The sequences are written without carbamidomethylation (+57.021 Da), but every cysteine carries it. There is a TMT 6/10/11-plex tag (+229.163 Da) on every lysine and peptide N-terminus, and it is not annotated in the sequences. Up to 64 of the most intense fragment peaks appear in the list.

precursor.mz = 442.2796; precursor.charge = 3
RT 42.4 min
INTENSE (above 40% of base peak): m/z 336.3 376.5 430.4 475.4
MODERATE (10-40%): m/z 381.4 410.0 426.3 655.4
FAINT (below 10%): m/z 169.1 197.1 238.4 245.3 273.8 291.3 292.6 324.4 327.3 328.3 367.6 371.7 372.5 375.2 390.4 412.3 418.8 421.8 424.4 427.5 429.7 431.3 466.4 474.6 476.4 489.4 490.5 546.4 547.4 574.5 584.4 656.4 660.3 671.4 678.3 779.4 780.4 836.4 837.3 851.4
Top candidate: LFTSTGLK
Probability: 0.99
Calculated monoisotopic mass: 1323.8168 Da | Intensity explained: 43% | Bond coverage: 5 of 7 | Protein: A-kinase anchor protein 12 (AKAP12, Q02952) | Protein positions: 519-526 | Organism: Homo sapiens | Neutral mass: 1323.817 Da
Fragment ions: 376.5 is y1, 489.4 is y2, 245.3 is y2^2, 546.4 is y3, 273.8 is y3^2, 324.4 is y4^2, 367.6 is y5^2, 779.4 is b5, 836.4 is b6, 475.4 is b7^2, 381.4 is b5-H2O^2, 410.0 is b6-H2O^2 or y6-NH3^2, 490.5 is y2 isotope, 547.4 is y3 isotope, 780.4 is b5 isotope, 837.3 is b6 isotope

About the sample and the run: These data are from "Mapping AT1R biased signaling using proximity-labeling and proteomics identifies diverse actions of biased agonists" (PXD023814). Source species: Homo sapiens. Sample details: material: cells (streptavidin-enriched proximity-labeled proteins); genotype: doxycycline-inducible AT1R-APEX overexpression; extract: biotin-streptavidin enrichment; method: TMT multiplexed labeling, Orbitrap. enzyme=trypsin. Fragmentation was carried out by CID. MS2 resolution: low (0.5 m/z tolerance).